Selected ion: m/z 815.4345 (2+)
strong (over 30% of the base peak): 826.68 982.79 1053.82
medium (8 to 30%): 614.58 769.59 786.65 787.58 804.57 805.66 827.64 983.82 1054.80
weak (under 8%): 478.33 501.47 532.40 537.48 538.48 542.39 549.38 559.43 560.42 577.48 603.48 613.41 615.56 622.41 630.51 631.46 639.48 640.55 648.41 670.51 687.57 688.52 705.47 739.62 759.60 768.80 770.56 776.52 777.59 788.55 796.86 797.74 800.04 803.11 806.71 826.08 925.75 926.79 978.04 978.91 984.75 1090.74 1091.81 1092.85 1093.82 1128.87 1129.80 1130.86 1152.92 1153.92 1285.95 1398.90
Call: FSNEVAGVPDLGVLGR
Estimated confidence: almost certain
Calculated monoisotopic mass: 1628.8522 Da | Matched intensity: 80% | Cleavages seen: 9 of 15 | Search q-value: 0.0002
Fragment ions: y8 = 826.68; y11 = 1053.82; y10 = 982.79; y8 M+1 = 827.64; b8 = 804.57; b8-NH3 = 787.58; y10 M+1 = 983.82; y11 M+1 = 1054.80; y6 = 614.58; b8-H2O = 786.65; b8 M+1 = 805.66; b11 = 1129.80; y9 = 925.75; b8-NH3 M+1 = 788.55; b6 = 648.41; y12 = 1152.92; b5 = 577.48; b6-NH3 = 631.46; b7 = 705.47; b7-NH3 = 688.52; y5 = 501.47; y12 M+1 = 1153.92; b13 = 1285.95; y9 M+1 = 926.79; b5-NH3 = 560.42; b11 M+1 = 1130.86; b4 = 478.33; b6-H2O = 630.51; b14 = 1398.90; y6 M+1 = 615.56; b5-H2O = 559.43

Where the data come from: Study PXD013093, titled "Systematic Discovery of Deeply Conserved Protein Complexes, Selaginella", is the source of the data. Taxon: Selaginella moellendorffii. Experimental condition: run type: fraction series; material: green tissue; extract: native protein extract, size exclusion chromatography; fraction: SEC fraction 06. Protein cleavage by trypsin. Source instrument: Orbitrap Fusion Lumos. Fragment masses are of low resolution, good to about 0.5 m/z.